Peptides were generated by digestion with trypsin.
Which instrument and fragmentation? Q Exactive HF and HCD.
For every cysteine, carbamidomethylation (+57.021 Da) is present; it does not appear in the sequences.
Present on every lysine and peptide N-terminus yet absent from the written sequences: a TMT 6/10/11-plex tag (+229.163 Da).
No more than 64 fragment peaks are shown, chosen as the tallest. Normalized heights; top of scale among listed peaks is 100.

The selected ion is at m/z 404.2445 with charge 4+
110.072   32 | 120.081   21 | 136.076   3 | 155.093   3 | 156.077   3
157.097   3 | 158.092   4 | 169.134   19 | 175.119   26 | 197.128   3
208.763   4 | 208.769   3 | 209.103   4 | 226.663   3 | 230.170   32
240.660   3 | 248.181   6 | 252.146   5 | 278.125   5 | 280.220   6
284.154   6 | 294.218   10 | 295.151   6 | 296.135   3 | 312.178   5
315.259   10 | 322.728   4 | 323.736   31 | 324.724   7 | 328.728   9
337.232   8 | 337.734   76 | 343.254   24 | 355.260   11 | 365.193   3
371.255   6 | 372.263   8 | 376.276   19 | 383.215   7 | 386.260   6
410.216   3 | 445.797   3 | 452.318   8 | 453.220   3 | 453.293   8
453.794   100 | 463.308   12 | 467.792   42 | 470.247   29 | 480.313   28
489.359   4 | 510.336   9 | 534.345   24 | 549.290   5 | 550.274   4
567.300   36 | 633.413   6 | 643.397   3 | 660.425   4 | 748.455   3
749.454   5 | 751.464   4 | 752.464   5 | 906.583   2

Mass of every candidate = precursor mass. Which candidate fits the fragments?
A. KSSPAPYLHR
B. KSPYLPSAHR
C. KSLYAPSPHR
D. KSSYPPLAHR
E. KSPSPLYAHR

B; KSPYLPSAHR. b and y ions with a match: 4 for A, 10 for B, 4 for C, 5 for D and 6 for E.

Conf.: 99%
Labelled peaks: b2++ = 337.734 | b4++ = 467.792 | y5 = 567.300 | whole tag = 230.170 | immonium H = 110.072 | y4 = 470.247 | y1 = 175.119 | b1++ = 294.218 | b2-H2O++ = 328.728 | y3 = 383.215 | y5++ = 284.154 | y2-NH3 = 295.151 | b3++ = 386.260 | y5-H2O = 549.290 | SAH-H2O internal = 278.125 | y2 = 312.178 | y5-NH3 = 550.274 | y1-NH3 = 158.092 | immonium Y = 136.076 | y4-NH3 = 453.220 | SAH internal = 296.135